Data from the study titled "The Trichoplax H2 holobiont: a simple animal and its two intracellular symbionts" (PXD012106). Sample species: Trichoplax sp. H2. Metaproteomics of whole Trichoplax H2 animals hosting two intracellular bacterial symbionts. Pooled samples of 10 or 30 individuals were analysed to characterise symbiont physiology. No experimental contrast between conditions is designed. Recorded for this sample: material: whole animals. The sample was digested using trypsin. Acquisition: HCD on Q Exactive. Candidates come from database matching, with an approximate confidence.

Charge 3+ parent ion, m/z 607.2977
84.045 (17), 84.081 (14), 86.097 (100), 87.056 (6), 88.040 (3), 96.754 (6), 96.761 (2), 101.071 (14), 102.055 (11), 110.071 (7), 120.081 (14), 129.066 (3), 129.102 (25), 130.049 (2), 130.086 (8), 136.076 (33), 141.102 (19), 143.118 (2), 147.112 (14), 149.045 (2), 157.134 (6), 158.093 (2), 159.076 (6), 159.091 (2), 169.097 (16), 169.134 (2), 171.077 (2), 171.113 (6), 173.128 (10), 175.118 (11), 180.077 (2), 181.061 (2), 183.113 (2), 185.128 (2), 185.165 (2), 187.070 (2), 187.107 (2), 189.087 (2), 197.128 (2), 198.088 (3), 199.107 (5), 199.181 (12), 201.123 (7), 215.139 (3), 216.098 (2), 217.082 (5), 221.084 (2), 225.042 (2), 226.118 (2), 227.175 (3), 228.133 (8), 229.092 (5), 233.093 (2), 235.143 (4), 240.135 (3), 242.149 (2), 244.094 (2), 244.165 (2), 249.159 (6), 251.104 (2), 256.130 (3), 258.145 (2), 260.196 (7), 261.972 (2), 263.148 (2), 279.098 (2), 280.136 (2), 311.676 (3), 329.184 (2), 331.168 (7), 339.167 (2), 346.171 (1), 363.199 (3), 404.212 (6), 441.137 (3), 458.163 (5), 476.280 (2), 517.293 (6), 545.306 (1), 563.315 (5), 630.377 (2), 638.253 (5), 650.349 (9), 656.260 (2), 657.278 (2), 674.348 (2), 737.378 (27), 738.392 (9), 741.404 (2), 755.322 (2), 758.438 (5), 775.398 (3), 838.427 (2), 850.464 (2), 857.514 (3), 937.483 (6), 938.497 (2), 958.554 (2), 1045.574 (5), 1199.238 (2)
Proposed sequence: NNNDPTVQSISSSLSTR
Posterior probability: 0.99
PTMs: none
Formula: C72H122N24O31
Matched intensity: 37%
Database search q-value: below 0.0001
Precursor neutral mass: 1818.871 Da
Stretches of unproven order: N3-D4, P5-T6, S15-T16
Peak identities:
84.05 → immonium Q-NH3
86.10 → immonium L/I
87.06 → a1+
88.04 → immonium D
101.07 → immonium Q
158.09 → y1-NH3+
175.12 → y1+
229.09 → b2+
346.17 → y3-NH3+
363.20 → y3+
441.14 → b4-NH3+
458.16 → b4+
476.28 → y4+
545.31 → y5-H2O+
563.32 → y5+
638.25 → b6-H2O+
650.35 → y6+
656.26 → b6+
737.38 → y7+
755.32 → b7+
850.46 → y8+
937.48 → y9+